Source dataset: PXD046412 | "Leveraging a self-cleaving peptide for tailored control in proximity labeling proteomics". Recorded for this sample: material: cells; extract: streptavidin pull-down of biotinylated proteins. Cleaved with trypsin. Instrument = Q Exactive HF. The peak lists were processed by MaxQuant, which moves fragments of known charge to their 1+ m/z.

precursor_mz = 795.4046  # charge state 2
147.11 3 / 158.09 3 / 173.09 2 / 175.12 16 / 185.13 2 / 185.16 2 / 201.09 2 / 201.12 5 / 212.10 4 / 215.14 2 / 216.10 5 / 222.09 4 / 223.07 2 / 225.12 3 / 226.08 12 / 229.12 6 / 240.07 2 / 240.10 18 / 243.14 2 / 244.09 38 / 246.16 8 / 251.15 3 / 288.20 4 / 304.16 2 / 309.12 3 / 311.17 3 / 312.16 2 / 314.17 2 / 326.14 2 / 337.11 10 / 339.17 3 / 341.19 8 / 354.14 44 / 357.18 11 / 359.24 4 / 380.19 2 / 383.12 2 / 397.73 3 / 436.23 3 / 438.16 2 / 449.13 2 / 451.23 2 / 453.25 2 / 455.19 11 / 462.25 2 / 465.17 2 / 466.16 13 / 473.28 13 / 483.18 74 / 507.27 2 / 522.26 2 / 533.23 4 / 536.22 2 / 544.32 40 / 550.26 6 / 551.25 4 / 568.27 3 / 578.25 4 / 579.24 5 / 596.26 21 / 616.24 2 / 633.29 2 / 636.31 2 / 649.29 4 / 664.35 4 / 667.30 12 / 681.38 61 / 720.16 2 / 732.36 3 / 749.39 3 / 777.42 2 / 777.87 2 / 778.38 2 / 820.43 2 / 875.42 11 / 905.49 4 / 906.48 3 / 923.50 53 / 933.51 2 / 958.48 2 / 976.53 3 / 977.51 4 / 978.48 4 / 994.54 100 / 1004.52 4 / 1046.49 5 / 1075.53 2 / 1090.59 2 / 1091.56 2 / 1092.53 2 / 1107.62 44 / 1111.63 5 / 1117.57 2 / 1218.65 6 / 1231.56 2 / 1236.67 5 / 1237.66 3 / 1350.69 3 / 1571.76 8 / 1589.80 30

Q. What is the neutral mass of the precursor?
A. Mass (neutral) 1588.795 Da, computed as (m/z − 1.00728) × 2.

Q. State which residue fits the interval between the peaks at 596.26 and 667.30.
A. The gap equals 71.04 and corresponds to alanine (A), which has a residue mass of 71.04.

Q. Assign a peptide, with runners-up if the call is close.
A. (pyro)-QQNELAELHANLAR 99%

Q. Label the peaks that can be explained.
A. [(175.12, "y1"), (246.16, "y2"), (359.24, "y3"), (473.28, "y4"), (544.32, "y5"), (681.38, "y6"), (397.73, "y7 2+"), (923.50, "y8"), (462.25, "y8 2+"), (994.54, "y9"), (1107.62, "y10"), (1236.67, "y11"), (240.10, "b2"), (354.14, "b3"), (483.18, "b4"), (596.26, "b5"), (667.30, "b6"), (1046.49, "b9"), (1231.56, "b11"), (158.09, "y1-NH3"), (664.35, "y6-NH3"), (905.49, "y8-H2O"), (906.48, "y8-NH3"), (453.25, "y8-H2O 2+"), (976.53, "y9-H2O"), (977.51, "y9-NH3"), (1090.59, "y10-NH3"), (1218.65, "y11-H2O"), (222.09, "b2-H2O"), (223.07, "b2-NH3"), (337.11, "b3-NH3"), (465.17, "b4-H2O"), (466.16, "b4-NH3"), (578.25, "b5-H2O"), (579.24, "b5-NH3"), (649.29, "b6-H2O"), (550.26, "b10-H2O 2+"), (212.10, "a2"), (326.14, "a3"), (455.19, "a4"), (1589.80, "p"), (173.09, "internal AE-CO"), (185.13, "internal LA"), (201.09, "internal AE"), (215.14, "internal EL-CO"), (216.10, "internal NE-CO"), (225.12, "internal EL-H2O"), (226.08, "internal NE-H2O"), (243.14, "internal EL"), (244.09, "internal NE"), (251.15, "internal LH"), (314.17, "internal ELA"), (339.17, "internal NEL-H2O"), (357.18, "internal NEL"), (380.19, "internal ELH"), (436.23, "internal LHAN"), (451.23, "internal AELH")]

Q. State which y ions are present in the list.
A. y1, y2, y3, y4, y5, y6, y7, y8, y9, y10 and y11.

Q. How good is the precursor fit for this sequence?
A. Since the calculated m/z is 795.4052, the error works out to -0.7 ppm.

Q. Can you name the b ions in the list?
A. b2, b3, b4, b5, b6, b9 and b11.

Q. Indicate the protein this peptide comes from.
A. Nuclear mitotic apparatus protein 1 (NUMA1, Q14980), residues 870 to 883.